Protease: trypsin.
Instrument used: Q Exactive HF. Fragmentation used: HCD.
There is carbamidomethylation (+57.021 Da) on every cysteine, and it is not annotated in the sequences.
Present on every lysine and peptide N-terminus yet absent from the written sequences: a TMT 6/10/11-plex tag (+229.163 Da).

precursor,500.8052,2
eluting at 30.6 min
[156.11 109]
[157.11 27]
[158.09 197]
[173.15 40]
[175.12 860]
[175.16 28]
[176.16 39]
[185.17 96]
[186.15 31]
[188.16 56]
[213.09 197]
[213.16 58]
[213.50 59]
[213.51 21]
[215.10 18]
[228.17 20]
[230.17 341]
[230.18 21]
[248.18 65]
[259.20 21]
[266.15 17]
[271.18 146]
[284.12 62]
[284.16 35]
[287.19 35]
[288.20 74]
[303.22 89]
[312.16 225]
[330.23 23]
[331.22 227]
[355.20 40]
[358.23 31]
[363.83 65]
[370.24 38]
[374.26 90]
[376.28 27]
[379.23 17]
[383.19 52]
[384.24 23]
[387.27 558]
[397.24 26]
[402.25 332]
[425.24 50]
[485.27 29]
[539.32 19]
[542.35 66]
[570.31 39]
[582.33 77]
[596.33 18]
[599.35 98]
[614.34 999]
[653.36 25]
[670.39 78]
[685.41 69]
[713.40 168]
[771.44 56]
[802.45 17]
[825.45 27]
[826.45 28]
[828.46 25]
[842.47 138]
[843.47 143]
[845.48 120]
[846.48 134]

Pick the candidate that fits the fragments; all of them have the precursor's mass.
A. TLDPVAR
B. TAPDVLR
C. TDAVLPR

Choice B (TAPDVLR).

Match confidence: high, 95%
Fragment matches:
b4: 614.34
y1: 175.12
y3: 387.27
whole tag: 230.17
b2: 402.25
b1: 331.22
int(PDV): 312.16
y1-17: 158.09
int(PD): 213.09
b5: 713.40
y2-17: 271.18
y5: 599.35
int(VL-28): 185.17
a2: 374.26
a1: 303.22
y6: 670.39
y5-17: 582.33
y2: 288.20
a5: 685.41
int(APD): 284.12
int(VL): 213.16
int(APDV): 383.19
int(PDVL): 425.24
y3-17: 370.24
y4-17: 485.27
y1-18: 157.11
y6-17: 653.36
b2-18: 384.24
b4-18: 596.33
int(DV): 215.10